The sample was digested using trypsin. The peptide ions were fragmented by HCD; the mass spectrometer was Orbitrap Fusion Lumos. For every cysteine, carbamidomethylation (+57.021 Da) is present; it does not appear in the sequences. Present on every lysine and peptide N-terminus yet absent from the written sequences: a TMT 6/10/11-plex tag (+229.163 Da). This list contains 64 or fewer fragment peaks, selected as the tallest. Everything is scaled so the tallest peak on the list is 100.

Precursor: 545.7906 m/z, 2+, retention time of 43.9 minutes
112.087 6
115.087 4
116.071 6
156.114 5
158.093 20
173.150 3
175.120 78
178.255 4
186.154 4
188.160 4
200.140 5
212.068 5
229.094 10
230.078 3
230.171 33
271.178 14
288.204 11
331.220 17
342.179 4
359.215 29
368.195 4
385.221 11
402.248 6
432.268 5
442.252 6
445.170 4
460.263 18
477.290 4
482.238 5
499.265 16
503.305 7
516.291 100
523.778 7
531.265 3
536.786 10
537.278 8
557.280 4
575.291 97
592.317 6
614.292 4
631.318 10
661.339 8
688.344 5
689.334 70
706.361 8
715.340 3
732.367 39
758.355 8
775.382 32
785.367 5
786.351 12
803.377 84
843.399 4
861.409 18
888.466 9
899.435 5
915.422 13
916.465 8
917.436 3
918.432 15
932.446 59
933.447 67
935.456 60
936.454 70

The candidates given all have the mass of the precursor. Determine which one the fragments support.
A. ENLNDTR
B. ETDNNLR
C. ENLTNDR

Answer B: ETDNNLR. Matched b and y ion counts: 4 for A, 12 for B and 4 for C.

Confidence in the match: 99%
Assignments: 112.087 is imm(R-NH3), 158.093 is y1-NH3, 175.120 is y1, 229.094 is int(NN), 230.078 is int(DN), 230.171 is whole tag, 271.178 is y2-NH3, 288.204 is y2, 331.220 is a1, 342.179 is int(NNL), 359.215 is b1, 385.221 is y3-NH3, 402.248 is y3, 432.268 is a2, 442.252 is b2-H2O, 445.170 is int(TDNN), 460.263 is b2, 499.265 is y4-NH3, 516.291 is y4, 536.786 is parent-H2O²⁺, 537.278 is parent-NH3²⁺, 557.280 is b3-H2O, 575.291 is b3, 614.292 is y5-NH3, 631.318 is y5, 661.339 is a4, 689.334 is b4, 715.340 is y6-NH3, 732.367 is y6, 775.382 is a5, 785.367 is b5-H2O, 786.351 is b5-NH3, 803.377 is b5, 888.466 is a6, 899.435 is b6-NH3, 916.465 is b6